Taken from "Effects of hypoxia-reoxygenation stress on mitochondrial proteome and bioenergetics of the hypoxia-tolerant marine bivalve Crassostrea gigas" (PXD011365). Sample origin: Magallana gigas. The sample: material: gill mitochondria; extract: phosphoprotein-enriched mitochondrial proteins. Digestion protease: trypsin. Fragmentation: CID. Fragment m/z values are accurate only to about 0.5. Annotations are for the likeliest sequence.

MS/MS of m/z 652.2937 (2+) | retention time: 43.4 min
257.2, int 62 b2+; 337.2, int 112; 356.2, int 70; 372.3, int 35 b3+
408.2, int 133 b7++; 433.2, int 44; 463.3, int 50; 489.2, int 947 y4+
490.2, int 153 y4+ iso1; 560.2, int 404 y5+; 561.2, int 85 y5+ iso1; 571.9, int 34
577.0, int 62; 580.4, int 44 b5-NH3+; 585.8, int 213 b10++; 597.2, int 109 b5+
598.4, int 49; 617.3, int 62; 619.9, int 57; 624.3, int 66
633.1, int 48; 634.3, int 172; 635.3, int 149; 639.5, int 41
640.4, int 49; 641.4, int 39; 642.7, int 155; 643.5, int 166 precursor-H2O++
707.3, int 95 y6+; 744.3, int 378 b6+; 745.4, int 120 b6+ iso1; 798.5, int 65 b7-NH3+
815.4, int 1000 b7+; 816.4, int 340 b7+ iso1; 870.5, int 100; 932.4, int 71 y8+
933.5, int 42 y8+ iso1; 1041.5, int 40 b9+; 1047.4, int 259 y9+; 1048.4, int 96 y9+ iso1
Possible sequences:
1) (cam)-AKDPQFAPEED, probability 60%
2) AK(cam)DPQFAPEED, probability 10%
Observed mass: 1302.573 Da